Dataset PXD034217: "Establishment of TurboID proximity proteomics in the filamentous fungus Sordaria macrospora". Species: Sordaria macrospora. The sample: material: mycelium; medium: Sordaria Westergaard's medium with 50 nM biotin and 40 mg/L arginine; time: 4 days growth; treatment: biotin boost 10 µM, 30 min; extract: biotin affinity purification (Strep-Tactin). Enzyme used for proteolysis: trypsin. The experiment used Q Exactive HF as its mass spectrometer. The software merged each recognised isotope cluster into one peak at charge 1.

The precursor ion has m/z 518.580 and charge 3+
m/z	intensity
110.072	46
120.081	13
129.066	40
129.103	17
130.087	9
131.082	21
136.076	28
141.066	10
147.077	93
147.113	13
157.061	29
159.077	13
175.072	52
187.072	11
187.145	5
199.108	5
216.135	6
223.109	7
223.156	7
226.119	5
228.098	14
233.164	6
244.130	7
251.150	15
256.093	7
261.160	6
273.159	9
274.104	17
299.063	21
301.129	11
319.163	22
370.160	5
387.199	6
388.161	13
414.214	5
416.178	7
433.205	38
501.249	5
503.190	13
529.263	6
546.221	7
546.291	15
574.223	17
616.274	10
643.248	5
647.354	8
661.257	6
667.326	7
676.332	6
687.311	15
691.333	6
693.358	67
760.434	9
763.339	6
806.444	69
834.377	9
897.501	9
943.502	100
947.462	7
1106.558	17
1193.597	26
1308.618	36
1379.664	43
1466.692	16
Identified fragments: 110.072: imm(H); 120.081: imm(F); 129.103: y1-H2O; 130.087: y1-NH3; 131.082: internal SA-CO; 136.076: imm(Y); 141.066: internal SA-H2O; 147.077: a2; 147.113: y1; 157.061: b2-H2O; 159.077: internal SA; 175.072: b2; 187.072: internal AD; 223.156: internal HL-CO; 228.098: b3-H2O; 233.164: internal LF-CO; 244.130: y2-H2O; 251.150: internal HL; 256.093: internal SAD-H2O; 261.160: internal LF; 274.104: internal SAD; 301.129: internal YH; 319.163: y3; 388.161: internal SYH; 414.214: internal YHL; 416.178: y4-NH3; 433.205: y4; 501.249: internal SYHL; 503.190: internal DSYH; 529.263: y5-NH3; 546.291: y5; 676.332: y6-NH3; 693.358: y6; 806.444: y7; 943.502: y8; 1106.558: y9; 1193.597: y10; 1308.618: y11; 1379.664: y12; 1466.692: y13
Rank 1: SSADSYHLFINGS[Formyl]K
Estimated confidence: strong, 90%
Elemental formula: C68H100N18O24; Matched intensity: 81%; Cleavages seen: 12 of 13; Protein match: Biotin carboxylase (SMACR_09567, A0A8S8ZG96); Protein's organism: Sordaria macrospora; Observed mass: 1552.718 Da; Order not shown by the fragments: G12-S13